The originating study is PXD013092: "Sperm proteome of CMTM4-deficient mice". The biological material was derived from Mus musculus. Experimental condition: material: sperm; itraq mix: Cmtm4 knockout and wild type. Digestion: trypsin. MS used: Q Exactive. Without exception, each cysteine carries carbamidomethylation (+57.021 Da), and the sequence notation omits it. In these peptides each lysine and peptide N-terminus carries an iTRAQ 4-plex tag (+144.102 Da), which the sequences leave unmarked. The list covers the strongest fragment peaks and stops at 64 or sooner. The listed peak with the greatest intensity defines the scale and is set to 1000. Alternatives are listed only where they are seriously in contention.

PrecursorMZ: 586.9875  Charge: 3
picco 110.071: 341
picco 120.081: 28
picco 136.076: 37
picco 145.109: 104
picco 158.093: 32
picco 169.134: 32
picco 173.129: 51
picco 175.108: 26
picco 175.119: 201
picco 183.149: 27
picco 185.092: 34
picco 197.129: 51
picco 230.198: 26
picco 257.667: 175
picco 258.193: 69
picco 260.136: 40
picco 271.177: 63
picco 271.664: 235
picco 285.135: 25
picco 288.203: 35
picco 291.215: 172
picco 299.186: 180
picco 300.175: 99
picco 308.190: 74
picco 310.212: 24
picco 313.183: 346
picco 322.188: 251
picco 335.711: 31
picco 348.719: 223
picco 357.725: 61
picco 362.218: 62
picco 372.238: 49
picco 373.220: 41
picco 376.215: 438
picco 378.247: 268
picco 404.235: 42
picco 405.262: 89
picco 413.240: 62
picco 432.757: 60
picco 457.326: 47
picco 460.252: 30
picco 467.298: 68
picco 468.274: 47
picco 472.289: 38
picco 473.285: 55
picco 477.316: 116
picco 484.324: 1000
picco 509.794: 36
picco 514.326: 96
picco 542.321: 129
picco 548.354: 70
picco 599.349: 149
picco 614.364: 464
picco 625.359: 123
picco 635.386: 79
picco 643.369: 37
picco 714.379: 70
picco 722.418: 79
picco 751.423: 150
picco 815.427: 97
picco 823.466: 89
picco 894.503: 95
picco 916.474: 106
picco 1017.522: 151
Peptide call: IFHTVTTTDDPVIR (secure, 99%)
PTMs: only the fixed ones
Molecular formula: C76[13C]3H127N20[15N]O24
Calculated monoisotopic mass: 1757.9434 Da
Matched intensity: 53%
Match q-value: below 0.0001
Stretches of unproven order: P11-V12
Interpreted peaks: 110.071 is imm. H, 120.081 is imm. F, 145.109 is cleaved tag, 158.093 is y1-NH3, 169.134 is int. PV-CO, 175.119 is y1, 197.129 is int. PV, 230.198 is a1, 258.193 is b1, 271.177 is y2-NH3, 271.664 is b3++, 285.135 is int. FH, 288.203 is y2, 310.212 is int. PVI, 313.183 is b4-H2O++, 322.188 is b4++, 405.262 is b2, 413.240 is b6-H2O++, 467.298 is y4-NH3, 484.324 is y4, 514.326 is a3, 542.321 is b3, 599.349 is y5, 625.359 is b4-H2O, 643.369 is b4, 714.379 is y6, 815.427 is y7, 916.474 is y8, 1017.522 is y9